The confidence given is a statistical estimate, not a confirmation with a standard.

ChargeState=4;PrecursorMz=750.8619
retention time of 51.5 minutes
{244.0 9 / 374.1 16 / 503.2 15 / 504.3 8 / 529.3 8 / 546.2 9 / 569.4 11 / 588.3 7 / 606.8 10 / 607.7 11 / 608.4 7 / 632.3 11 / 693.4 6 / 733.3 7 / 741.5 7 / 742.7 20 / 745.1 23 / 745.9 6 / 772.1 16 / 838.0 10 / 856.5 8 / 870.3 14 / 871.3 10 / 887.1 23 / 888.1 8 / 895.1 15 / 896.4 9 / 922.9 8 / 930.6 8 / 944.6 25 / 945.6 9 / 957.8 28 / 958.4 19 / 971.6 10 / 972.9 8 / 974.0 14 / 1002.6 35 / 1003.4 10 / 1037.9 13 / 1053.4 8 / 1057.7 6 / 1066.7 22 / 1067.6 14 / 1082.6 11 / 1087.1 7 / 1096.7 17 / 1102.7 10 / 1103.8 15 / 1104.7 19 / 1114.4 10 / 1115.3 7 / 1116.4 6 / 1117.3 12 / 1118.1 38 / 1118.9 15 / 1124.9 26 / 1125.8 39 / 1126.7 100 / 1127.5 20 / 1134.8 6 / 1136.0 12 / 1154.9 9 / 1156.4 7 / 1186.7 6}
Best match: DKIEETHEDDMVTIDGVQVHLSTFNK (0.99)
Formula: C128H202N34O47S; Calculated mass: 2999.4182 Da; Share of listed intensity explained: 23%; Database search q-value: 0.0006; Organism: Saccharomyces cerevisiae; Neutral mass: 2999.418 Da; Order taken from the database: D1-I3, E8-D9, M11-G16, Q18-H20, L21-K26
Annotated peaks: 244.0 is b2 or y2-17, 374.1 is c3, 503.2 is c4, 632.3 is c5, 693.4 is z6, 733.3 is c6, 772.1 is z14(2+) or b13(2+), 870.3 is c7, 887.1 is z16(2+), 895.1 is y16(2+) or c15(2+), 944.6 is z17(2+), 972.9 is c17(2+), 1066.7 is z19(2+), 1114.4 is c9, 1154.9 is c20(2+), 1156.4 is z10

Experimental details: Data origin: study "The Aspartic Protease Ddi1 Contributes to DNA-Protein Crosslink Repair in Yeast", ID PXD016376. Material from Saccharomyces cerevisiae was analysed. The sample: material: chromatin fraction. Enzyme: trypsin. Spectra were recorded on Orbitrap Fusion using EThcD fragmentation. Low-resolution MS/MS; allow 0.5 m/z on fragment masses.